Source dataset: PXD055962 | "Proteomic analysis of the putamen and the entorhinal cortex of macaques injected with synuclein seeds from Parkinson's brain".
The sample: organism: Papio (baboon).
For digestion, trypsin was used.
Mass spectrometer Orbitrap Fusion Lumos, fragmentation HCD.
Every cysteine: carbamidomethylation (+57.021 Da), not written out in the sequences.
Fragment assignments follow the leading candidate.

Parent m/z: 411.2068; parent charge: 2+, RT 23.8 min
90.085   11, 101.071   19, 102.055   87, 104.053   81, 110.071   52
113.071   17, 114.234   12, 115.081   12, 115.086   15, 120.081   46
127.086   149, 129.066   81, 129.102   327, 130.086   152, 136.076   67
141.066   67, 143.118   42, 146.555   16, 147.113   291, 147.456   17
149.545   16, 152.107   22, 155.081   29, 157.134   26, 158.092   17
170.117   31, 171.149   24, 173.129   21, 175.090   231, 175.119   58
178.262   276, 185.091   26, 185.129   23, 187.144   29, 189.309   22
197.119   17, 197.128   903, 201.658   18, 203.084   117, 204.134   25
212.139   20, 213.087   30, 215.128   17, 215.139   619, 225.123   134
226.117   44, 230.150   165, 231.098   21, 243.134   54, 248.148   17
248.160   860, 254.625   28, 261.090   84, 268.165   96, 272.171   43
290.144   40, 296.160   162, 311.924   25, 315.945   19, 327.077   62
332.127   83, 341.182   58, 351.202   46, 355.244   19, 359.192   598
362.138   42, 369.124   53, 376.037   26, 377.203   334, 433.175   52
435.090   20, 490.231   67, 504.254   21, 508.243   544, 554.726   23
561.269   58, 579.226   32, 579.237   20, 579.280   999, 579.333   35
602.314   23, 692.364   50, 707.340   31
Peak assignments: 147.11 [y1+]; 248.16 [y2+]; 377.20 [y3+]; 508.24 [y4+]; 254.63 [y4++]; 579.28 [y5+]; 290.14 [y5++]; 692.36 [y6+]; 243.13 [b2+]; 129.10 [y1-H2O+]; 130.09 [y1-NH3+]; 230.15 [y2-H2O+]; 359.19 [y3-H2O+]; 490.23 [y4-H2O+]; 561.27 [y5-H2O+]; 225.12 [b2-H2O+]; 296.16 [b3-H2O+]; 102.06 [a1+]; 215.14 [a2+]; 157.13 [internal LA-CO]; 175.09 [internal AM-CO]; 185.13 [internal LA]; 203.08 [internal AM]; 213.09 [internal ET-H2O]; 231.10 [internal ET]; 261.09 [internal ME]; 332.13 [internal AME]; 362.14 [internal MET]; 433.18 [internal AMET]; 104.05 [immonium M]
Putative IDs:
1) ELAMETK (confident, 99%)
Modifications: none; Theoretical neutral mass: 820.4001 Da; Cleavages seen: 6 of 6; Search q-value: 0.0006